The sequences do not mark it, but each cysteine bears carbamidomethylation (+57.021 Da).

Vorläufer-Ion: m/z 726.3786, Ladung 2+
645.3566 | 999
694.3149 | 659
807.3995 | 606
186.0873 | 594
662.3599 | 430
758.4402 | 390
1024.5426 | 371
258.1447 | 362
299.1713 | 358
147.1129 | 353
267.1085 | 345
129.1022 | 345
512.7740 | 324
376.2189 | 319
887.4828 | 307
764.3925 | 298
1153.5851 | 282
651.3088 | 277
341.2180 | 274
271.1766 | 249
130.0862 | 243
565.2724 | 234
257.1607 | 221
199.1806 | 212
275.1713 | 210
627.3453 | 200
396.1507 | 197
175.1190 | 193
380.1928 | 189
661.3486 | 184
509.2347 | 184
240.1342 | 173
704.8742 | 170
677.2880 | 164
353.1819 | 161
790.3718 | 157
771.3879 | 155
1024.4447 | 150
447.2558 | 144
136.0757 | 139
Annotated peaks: 129.10 = y1-H2O | 130.09 = y1-NH3 | 147.11 = y1 | 186.09 = b2 | 257.16 = y2-H2O | 258.14 = y2-NH3 | 267.11 = int. EH | 271.18 = a3 | 275.17 = y2 | 299.17 = b3 | 376.22 = y3 | 380.19 = int. IEH | 396.15 = int. EHE | 447.26 = y4 | 509.23 = int. IEHE | 512.77 = y9^2+ | 565.27 = b5 | 627.35 = y6-H2O | 645.36 = y6 | 694.31 = b6 | 758.44 = y7 | 807.40 = b7 | 887.48 = y8 | 1024.54 = y9 | 1153.59 = y10
Top hit: [Carbamyl]-AAIEHELPTATQK
Assignment confidence: 0.99
Runners-up: none
Calculated monoisotopic mass: 1450.7416 Da
Precursor mass error: +0.7 ppm
Intensity explained: 73%
Taxon: Homo sapiens

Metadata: Taxon: Homo sapiens. Experimental condition: clinical group: histologically normal; time: adult; material: CD4+ T cells; extract: basic reversed-phase peptide fractionation; method: basic reversed-phase fractionation, LTQ Orbitrap Elite; fraction: 20. The protease used was trypsin. The method of fragmentation was HCD.